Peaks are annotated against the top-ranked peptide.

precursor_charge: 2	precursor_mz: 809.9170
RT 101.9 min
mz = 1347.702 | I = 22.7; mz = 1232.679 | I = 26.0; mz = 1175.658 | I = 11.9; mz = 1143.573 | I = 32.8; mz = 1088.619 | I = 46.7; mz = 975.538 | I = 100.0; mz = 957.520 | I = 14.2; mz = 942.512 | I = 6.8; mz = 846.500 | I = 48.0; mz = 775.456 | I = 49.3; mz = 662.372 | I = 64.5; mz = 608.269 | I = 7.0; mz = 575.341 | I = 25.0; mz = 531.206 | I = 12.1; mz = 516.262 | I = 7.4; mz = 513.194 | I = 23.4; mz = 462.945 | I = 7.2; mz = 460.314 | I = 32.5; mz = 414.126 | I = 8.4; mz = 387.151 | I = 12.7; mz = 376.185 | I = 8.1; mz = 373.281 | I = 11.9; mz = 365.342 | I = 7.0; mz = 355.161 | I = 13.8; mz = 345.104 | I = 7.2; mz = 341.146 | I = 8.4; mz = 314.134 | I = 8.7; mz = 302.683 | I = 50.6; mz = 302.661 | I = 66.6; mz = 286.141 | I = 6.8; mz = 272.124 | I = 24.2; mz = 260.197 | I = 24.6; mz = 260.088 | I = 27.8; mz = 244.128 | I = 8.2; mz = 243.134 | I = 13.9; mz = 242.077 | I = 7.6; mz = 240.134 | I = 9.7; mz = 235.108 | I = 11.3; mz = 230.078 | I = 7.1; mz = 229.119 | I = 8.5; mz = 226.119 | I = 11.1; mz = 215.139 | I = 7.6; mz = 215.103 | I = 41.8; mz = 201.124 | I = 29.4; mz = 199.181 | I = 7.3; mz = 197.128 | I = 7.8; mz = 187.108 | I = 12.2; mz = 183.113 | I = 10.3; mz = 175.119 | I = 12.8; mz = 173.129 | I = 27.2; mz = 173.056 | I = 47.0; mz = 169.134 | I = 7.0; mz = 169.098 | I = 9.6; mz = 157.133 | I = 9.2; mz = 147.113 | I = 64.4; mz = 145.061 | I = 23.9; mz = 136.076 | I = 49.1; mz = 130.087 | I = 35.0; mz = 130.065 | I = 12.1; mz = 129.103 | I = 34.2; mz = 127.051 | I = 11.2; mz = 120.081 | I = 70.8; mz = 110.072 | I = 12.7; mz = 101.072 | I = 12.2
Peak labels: 147.113 is y1 +K, 260.197 is y2 +I, 373.281 is y3 +L, 460.314 is y4 +S, 575.341 is y5 +D, 662.372 is y6 +S, 775.456 is y7 +L, 846.500 is y8 +A, 975.538 is y9 +E, 1088.619 is y10 +I, 1175.658 is y11 +S, 1232.679 is y12 +G, 1347.702 is y13 +D, 173.056 is b2 +GD, 272.124 is b3 +V, 387.151 is b4 +D, 531.206 is b6 +GS, 129.103 is y1-H2O, 130.087 is y1-NH3, 957.520 is y9-H2O, 513.194 is b6-H2O, 145.061 is a2, 244.128 is a3, 173.129 is internal-SI-CO, 183.113 is internal-SI-H2O, 187.108 is internal-DV-CO, 201.124 is internal-SI, 215.103 is internal-DV, 215.139 is internal-IE-CO, 242.077 is internal-DGS-H2O, 243.134 is internal-IE, 260.088 is internal-DGS
Best match: GDVDGSIEALSDSLIK [99%]
Mods: none
Theoretical neutral mass: 1617.8097 Da
Share of listed intensity explained: 65%
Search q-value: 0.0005
Observed mass: 1617.819 Da
Order not shown by the fragments: G1-D2

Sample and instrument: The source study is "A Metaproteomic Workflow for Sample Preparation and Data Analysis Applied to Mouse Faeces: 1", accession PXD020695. Recorded for this sample: organism: mouse gut metagenome; material: faeces. Peptides were produced with trypsin as the protease. Spectra were acquired by HCD fragmentation; the instrument was Q Exactive HF.